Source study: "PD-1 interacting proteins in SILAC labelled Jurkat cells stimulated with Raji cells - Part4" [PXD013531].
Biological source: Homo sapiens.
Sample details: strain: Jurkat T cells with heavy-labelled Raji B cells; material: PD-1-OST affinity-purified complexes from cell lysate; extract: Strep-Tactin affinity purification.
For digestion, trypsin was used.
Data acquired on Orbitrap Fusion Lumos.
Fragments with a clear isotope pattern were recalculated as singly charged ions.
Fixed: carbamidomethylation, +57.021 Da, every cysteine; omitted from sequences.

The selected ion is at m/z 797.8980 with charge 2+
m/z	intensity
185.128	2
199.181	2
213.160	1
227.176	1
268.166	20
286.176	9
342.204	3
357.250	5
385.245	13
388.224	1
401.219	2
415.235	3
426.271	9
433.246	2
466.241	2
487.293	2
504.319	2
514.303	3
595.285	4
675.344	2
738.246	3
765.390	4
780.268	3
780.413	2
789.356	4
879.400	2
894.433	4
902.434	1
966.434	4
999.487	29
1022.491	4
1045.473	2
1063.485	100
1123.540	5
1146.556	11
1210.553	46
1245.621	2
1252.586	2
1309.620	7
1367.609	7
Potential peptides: {"ATIVFPSGM(+15.99)GTSSPAR": 0.90}
Mass error: -0.4 ppm
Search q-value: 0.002
Source protein: Programmed cell death protein 1 (PDCD1, Q15116)
Protein positions: 249-264
Taxon: Homo sapiens
Neutral mass: 1593.781 Da
Stretches of unproven order: A1-I3, G8-M9, G10-S13, P14-R16
Annotation: 213.160 (IV internal), 268.166 (b3-18), 286.176 (b3), 357.250 (a4), 385.245 (b4), 514.303 (b5-18), 675.344 (y7), 879.400 (y9), 902.434 (y10-64), 966.434 (y10), 999.487 (y11-64), 1045.473 (y11-18), 1063.485 (y11), 1146.556 (y12-64), 1210.553 (y12), 1245.621 (y13-64), 1252.586 (b13), 1309.620 (y13)